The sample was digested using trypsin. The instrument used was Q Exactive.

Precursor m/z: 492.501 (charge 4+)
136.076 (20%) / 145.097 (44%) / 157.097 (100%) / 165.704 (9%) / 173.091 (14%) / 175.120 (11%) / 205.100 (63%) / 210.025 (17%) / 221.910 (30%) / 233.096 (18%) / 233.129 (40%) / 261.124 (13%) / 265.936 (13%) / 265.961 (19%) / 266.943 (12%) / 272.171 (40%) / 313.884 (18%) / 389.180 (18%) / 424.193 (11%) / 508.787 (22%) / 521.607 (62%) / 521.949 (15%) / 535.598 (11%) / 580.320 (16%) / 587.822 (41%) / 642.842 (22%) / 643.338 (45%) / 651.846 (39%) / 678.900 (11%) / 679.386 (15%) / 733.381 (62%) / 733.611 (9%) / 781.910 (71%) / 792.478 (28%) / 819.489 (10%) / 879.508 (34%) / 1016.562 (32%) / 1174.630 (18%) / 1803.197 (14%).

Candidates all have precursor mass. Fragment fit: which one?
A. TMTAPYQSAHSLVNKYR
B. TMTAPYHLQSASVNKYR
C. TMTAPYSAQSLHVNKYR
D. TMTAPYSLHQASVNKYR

Candidate A, TMTAPYQSAHSLVNKYR.

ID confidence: very high, 99%
Fragment matches:
mz,ion
136.076,imm(Y)
145.097,TA-CO internal
173.091,TA internal
175.120,y1
205.100,a2
233.096,b2
233.129,PY-CO internal
261.124,PY internal
389.180,PYQ internal
424.193,QSAH internal
508.787,y8(2+)
521.607,y13(3+)
580.320,y4
587.822,y10(2+)
642.842,y11-H2O(2+)
643.338,y11-NH3(2+)
651.846,y11(2+)
679.386,y5
733.381,y12(2+)
781.910,y13(2+)
792.478,y6
879.508,y7
1016.562,y8
1174.630,y10